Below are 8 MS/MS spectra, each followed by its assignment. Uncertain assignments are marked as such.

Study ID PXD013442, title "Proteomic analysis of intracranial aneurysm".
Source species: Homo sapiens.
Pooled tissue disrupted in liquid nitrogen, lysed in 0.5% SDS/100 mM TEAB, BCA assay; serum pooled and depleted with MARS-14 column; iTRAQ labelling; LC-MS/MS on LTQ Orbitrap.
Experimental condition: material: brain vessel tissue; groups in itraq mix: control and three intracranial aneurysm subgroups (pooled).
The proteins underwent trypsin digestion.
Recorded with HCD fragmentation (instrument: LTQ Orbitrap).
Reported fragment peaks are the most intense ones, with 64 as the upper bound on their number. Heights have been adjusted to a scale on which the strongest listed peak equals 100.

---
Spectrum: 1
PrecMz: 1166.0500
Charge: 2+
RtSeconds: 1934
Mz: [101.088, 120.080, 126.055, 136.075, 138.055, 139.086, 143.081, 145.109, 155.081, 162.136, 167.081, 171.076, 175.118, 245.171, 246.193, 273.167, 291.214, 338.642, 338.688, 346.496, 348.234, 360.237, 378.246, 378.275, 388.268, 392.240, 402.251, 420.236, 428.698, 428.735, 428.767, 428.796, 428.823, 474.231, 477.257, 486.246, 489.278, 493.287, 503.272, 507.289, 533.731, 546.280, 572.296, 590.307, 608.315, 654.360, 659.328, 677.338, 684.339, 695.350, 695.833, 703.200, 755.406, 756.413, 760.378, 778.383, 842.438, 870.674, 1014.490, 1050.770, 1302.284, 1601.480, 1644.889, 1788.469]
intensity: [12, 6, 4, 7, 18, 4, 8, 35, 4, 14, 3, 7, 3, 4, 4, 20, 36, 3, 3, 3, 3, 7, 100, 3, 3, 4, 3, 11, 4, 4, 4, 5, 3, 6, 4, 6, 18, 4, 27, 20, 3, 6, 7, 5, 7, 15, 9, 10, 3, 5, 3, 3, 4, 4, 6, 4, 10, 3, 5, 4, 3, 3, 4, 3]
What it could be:
1) [iTRAQ4plex]-QFTSSTSYN[Deamidated]RGDSTFESK[iTRAQ4plex]: likely, 70%
2) [iTRAQ4plex]-QFTSSTSYNRGDSTFESK[iTRAQ4plex] at M+1: unlikely, 20%
Taxon: Homo sapiens
Fragment ions (first sequence):
291.214 → y1
378.246 → y2
507.289 → y3
654.360 → y4
755.406 → y5
842.438 → y6
1014.490 → y8
273.167 → b1
420.236 → b2
608.315 → b4
695.350 → b5
360.237 → y2-H2O
489.278 → y3-H2O
503.272 → b3-H2O
590.307 → b4-H2O
677.338 → b5-H2O
778.383 → b6-H2O
245.171 → a1
392.240 → a2
493.287 → a3
120.080 → imm F
136.075 → imm Y
145.109 → cleaved tag

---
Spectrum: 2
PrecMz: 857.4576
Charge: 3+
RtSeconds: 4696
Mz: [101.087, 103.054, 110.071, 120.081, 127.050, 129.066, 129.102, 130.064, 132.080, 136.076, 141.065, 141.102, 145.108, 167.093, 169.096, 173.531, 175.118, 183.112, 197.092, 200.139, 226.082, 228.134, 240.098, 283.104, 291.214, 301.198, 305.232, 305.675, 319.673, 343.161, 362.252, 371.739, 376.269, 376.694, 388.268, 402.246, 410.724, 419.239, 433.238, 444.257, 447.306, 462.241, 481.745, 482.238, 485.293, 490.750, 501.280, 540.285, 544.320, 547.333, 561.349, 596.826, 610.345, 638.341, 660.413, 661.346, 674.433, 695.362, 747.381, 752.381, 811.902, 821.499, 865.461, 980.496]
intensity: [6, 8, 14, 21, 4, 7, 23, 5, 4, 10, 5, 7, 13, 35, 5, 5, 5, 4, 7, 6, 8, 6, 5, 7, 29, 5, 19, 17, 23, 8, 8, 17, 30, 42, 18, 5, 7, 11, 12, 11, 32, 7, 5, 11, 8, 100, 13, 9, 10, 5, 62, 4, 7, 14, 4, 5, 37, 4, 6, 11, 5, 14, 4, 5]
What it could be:
1) [iTRAQ4plex]-LGEH[Carbamidomethyl]NIEVLEGNEQFINAAK[iTRAQ4plex]: unlikely, 20%
2) [iTRAQ4plex]-LGE[Carbamidomethyl]HNIEVLEGNEQFINAAK[iTRAQ4plex]: unlikely, 15%
Fragment ions (first sequence):
291.214 → y1
362.252 → y2
547.333 → y4
660.413 → y5
444.257 → b3
638.341 → b4
319.673 → b4^2+
752.381 → b5
376.694 → b5^2+
865.461 → b6
433.238 → b6^2+
610.345 → a4
110.071 → imm H
120.081 → imm F
145.108 → cleaved tag

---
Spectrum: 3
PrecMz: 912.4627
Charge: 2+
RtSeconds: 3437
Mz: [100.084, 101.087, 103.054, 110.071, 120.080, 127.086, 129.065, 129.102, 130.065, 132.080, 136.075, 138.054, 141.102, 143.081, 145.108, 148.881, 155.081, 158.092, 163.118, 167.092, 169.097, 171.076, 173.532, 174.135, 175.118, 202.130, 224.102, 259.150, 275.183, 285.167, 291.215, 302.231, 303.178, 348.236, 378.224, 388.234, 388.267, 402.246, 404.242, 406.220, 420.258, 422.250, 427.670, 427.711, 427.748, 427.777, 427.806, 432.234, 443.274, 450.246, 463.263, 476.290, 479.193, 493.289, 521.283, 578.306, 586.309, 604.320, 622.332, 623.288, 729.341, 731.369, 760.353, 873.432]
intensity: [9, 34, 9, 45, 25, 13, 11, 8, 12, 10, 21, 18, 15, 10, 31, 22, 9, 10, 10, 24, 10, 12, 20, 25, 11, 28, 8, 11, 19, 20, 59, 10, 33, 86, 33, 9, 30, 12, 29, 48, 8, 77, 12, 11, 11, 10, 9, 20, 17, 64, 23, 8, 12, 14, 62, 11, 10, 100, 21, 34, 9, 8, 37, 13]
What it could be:
1) [iTRAQ4plex]-GTFATLSELHC[Carbamidomethyl]D[Carbamidomethyl]K[iTRAQ4plex]: probable, 90%
Precursor mass error: -1.0 ppm | Backbone bonds with an ion: 10 of 12 | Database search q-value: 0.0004 | Taxon: Homo sapiens
Fragment ions:
291.215 → y1
463.263 → y2
623.288 → y3
760.353 → y4
873.432 → y5
202.130 → b1
303.178 → b2
450.246 → b3
521.283 → b4
622.332 → b5
285.167 → b2-H2O
432.234 → b3-H2O
604.320 → b5-H2O
174.135 → a1
275.183 → a2
422.250 → a3
493.289 → a4
110.071 → imm H
120.080 → imm F
145.108 → cleaved tag

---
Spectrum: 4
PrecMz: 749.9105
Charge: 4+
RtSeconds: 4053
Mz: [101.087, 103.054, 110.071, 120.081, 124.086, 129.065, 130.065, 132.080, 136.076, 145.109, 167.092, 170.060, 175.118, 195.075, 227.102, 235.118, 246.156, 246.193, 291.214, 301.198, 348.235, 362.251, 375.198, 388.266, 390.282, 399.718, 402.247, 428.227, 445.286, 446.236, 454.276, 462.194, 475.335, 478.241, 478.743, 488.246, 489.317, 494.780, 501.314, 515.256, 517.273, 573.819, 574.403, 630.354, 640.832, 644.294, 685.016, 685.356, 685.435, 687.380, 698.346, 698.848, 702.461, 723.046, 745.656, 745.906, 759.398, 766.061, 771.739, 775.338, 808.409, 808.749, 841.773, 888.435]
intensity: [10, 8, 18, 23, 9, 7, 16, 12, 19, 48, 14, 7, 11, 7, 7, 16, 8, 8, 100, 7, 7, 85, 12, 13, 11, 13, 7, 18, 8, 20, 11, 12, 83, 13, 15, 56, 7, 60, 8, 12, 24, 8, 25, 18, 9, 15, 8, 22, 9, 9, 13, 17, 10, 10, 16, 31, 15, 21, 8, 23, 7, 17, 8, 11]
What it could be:
1) [iTRAQ4plex]-EVDLK[iTRAQ4plex]DYEDQQK[iTRAQ4plex]Q[Deamidated]LEQVIAK[iTRAQ4plex]: unlikely, 30%
2) [iTRAQ4plex]-EVDLK[iTRAQ4plex]DYEDQQ[Deamidated]K[iTRAQ4plex]QLEQVIAK[iTRAQ4plex]: unlikely, 25%
3) [iTRAQ4plex]-EVDLK[iTRAQ4plex]DYEDQ[Deamidated]QK[iTRAQ4plex]QLEQVIAK[iTRAQ4plex]: unlikely, 25%
4) [iTRAQ4plex]-EVDLK[iTRAQ4plex]DYEDQQK[iTRAQ4plex]QLEQVIAK[iTRAQ4plex] at M+1: unlikely, 15%
Taxon: Homo sapiens
Fragment ions (first sequence):
291.214 → y1
362.251 → y2
475.335 → y3
574.403 → y4
702.461 → y5
488.246 → b3
494.780 → b6^2+
640.832 → b8^2+
698.346 → b9^2+
685.016 → b13^3+
808.409 → b16^3+
685.435 → y5-NH3
246.156 → a1
745.656 → prec-NH3^4+
402.247 → int. K[iTRAQ4plex]Q[Deamidated]
501.314 → int. DLK[iTRAQ4plex]
136.076 → imm Y
145.109 → cleaved tag
698.848 → b9^2+ iso1
745.906 → prec-NH3^4+ iso1
808.749 → b16^3+ iso1

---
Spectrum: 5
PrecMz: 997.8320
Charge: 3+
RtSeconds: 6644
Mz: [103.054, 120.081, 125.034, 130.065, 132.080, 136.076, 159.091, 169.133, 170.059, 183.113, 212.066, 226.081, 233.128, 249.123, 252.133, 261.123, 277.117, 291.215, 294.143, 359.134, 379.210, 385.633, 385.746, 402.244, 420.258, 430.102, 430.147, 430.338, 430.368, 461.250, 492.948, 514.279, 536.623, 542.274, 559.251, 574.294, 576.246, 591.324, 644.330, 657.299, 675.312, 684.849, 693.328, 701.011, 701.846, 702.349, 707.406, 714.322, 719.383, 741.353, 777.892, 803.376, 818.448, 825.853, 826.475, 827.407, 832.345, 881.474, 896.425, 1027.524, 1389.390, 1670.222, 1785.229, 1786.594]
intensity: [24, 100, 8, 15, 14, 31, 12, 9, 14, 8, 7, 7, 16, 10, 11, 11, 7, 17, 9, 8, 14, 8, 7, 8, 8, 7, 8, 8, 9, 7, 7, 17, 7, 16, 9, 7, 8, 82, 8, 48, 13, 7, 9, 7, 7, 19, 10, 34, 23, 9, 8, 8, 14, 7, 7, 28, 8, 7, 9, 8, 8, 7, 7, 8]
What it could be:
1) [iTRAQ4plex]-AYYN[Deamidated]GISLFNNPVPYWEVQPATFR: probable, 90%
Precursor mass error: +0.6 ppm | Backbone bonds with an ion: 9 of 23 | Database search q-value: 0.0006 | Taxon: Homo sapiens
Fragment ions:
591.324 → y5
719.383 → y6
818.448 → y7
379.210 → b2
542.274 → b3
657.299 → b4
714.322 → b5
827.407 → b6
1027.524 → b8
574.294 → y5-NH3
896.425 → b7-H2O
514.279 → a3
233.128 → int. PY-CO
249.123 → int. TF
261.123 → int. PY
576.246 → int. PYWE
675.312 → int. PYWEV
803.376 → int. PYWEVQ
120.081 → imm F
136.076 → imm Y
159.091 → imm W

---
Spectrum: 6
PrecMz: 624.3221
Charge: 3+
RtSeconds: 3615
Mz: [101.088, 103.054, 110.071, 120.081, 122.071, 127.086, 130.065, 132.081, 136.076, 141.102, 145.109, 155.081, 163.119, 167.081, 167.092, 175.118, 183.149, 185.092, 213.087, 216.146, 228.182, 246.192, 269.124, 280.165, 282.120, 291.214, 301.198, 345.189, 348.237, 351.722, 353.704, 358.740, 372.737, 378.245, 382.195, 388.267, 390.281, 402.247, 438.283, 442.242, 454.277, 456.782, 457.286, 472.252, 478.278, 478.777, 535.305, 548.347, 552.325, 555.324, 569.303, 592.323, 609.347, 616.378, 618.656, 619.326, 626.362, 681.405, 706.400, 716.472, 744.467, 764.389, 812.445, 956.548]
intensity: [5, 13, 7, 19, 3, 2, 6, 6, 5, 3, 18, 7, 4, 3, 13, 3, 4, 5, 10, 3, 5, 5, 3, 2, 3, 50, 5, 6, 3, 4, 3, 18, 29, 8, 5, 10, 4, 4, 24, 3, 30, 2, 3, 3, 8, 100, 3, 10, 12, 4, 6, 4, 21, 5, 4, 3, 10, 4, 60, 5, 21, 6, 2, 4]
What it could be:
1) [iTRAQ4plex]-AEPLAFTFSH[Carbamidomethyl]DYK[iTRAQ4plex]: likely, 75%
Fragment ions:
291.214 → y1
454.277 → y2
569.303 → y3
382.195 → y4^2+
216.146 → b1
345.189 → b2
442.242 → b3
555.324 → b4
626.362 → b5
110.071 → imm H
120.081 → imm F
136.076 → imm Y
145.109 → cleaved tag

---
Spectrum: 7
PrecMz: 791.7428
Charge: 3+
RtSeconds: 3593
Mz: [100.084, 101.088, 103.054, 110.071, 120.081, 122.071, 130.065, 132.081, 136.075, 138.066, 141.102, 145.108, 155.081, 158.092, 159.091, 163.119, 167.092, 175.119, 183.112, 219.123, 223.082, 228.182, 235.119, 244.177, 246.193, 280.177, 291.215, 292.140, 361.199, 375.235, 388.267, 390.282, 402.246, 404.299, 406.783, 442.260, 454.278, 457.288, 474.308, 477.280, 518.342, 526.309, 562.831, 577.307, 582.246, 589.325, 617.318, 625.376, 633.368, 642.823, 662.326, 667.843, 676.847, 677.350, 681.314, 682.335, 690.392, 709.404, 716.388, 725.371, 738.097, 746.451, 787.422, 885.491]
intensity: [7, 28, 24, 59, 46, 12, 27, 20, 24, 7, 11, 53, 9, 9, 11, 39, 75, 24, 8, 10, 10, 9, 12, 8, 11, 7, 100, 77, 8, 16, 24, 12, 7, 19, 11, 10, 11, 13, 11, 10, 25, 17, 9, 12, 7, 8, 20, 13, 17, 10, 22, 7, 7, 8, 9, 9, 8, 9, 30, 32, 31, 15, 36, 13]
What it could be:
1) [iTRAQ4plex]-VVGGC[Carbamidomethyl]VAHPH[Carbamidomethyl]SWPWQVSLR: likely, 70%
Fragment ions:
175.119 → y1
375.235 → y3
474.308 → y4
885.491 → y7
676.847 → y10^2+
725.371 → y11^2+
244.177 → b1
457.288 → b4
617.318 → b5
716.388 → b6
787.422 → b7
158.092 → y1-NH3
667.843 → y10-H2O^2+
642.823 → b11-H2O^2+
589.325 → a5
110.071 → imm H
159.091 → imm W
145.108 → cleaved tag
677.350 → y10^2+ iso1

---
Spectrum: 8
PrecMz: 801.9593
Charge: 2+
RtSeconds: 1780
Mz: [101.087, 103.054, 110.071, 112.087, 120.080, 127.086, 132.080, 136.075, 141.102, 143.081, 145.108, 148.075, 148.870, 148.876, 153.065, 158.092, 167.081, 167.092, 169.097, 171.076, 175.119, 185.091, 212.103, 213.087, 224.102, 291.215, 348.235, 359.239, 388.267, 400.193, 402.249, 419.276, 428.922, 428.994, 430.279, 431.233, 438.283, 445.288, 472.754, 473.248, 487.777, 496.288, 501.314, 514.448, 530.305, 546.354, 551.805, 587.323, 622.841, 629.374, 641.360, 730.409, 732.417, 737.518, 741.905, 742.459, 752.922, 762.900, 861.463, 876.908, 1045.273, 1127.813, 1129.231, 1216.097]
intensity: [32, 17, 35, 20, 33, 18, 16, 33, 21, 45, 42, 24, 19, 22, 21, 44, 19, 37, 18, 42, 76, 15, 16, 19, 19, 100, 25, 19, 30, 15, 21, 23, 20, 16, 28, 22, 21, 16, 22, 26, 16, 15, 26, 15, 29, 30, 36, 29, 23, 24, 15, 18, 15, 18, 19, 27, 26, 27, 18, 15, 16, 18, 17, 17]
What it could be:
1) [iTRAQ4plex]-K[iTRAQ4plex]EE[Carbamidomethyl]ELQAALAR: likely, 65%
2) [iTRAQ4plex]-K[iTRAQ4plex]EEE[Carbamidomethyl]LQAALAR: unlikely, 5%
3) [iTRAQ4plex]-K[iTRAQ4plex]E[Carbamidomethyl]EELQAALAR: unlikely, 5%
Fragment ions (first sequence):
175.119 → y1
359.239 → y3
430.279 → y4
501.314 → y5
629.374 → y6
742.459 → y7
546.354 → b2
732.417 → b3
861.463 → b4
487.777 → b5^2+
551.805 → b6^2+
587.323 → b7^2+
622.841 → b8^2+
158.092 → y1-NH3
112.087 → imm R-NH3
145.108 → cleaved tag